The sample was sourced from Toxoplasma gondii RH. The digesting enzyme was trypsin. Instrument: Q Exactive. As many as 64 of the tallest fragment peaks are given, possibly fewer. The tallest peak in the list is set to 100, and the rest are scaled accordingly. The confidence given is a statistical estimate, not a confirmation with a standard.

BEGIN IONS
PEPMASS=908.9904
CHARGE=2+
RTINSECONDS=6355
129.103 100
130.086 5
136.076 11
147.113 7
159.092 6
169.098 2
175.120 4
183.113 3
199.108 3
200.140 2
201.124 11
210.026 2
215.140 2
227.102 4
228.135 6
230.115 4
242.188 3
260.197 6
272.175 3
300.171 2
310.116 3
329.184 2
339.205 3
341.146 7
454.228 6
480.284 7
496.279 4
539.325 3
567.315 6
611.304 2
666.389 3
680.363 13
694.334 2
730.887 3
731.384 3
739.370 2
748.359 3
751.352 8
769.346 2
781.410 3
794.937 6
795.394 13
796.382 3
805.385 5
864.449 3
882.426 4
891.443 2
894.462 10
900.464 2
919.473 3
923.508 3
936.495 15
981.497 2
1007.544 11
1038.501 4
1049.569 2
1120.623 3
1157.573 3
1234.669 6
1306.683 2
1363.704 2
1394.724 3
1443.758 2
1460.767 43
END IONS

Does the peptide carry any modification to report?
The answer is no.

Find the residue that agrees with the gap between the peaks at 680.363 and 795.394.
The difference is 115.031, which corresponds to aspartate (D), residue mass 115.027.

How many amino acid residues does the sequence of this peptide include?
Length: 16 residues.

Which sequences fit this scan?
DLKPENLLVDAEGYLK [99%]

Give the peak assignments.
147.11 [y1], 260.20 [y2], 480.28 [y4], 680.36 [y6], 795.39 [y7], 894.46 [y8], 1007.54 [y9], 1120.62 [y10], 1234.67 [y11], 1363.70 [y12], 1460.77 [y13], 730.89 [y13²⁺], 794.94 [y14²⁺], 1394.72 [b13], 129.10 [y1-H2O], 130.09 [y1-NH3], 242.19 [y2-H2O], 1443.76 [y13-NH3], 339.21 [b3-H2O], 201.12 [a2], 341.15 [int. PEN], 454.23 [int. PENL], 567.32 [int. PENLL], 136.08 [Y immonium], 731.38 [y13²⁺ isotope]

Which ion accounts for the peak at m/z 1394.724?
The annotation at m/z 1394.724 is b13, which stands for the first 13 residues (DLKPENLLVDAEG), charge 1+.

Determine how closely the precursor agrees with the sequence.
Against the calculated m/z of 908.9882, the error is +2.4 ppm.